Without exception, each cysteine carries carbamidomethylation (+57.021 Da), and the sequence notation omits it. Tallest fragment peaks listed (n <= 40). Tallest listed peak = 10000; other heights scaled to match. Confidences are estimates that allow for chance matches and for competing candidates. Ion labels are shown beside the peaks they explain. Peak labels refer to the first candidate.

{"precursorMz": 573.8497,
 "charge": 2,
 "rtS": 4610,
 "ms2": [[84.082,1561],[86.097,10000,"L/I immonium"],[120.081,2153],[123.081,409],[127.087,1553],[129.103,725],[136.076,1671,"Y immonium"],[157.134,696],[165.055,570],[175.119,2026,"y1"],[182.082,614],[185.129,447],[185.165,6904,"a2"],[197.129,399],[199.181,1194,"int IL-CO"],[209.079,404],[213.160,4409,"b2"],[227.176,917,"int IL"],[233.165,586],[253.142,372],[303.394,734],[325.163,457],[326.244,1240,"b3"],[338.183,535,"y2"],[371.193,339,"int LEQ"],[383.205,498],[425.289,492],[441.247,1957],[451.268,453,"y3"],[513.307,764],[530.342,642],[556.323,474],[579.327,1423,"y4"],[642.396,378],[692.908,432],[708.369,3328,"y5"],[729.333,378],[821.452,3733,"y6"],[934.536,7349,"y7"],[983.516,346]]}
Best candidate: VILLEQIYR - secure
Modifications: none
Elemental formula: C54H91N13O14
Mass error: +3.5 ppm
Bond coverage: 7 of 8
Protein's organism: Methanococcus maripaludis
Observed mass: 1145.685 Da

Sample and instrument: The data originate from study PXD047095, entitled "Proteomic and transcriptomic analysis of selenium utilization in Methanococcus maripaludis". The origin of the sample is Methanococcus maripaludis. Recorded for this sample: strain: JJ (DSM 2067); genome: CP026606; material: cells; medium: McSe medium. The proteins had been digested by trypsin. MS/MS on Q Exactive, fragmentation by HCD.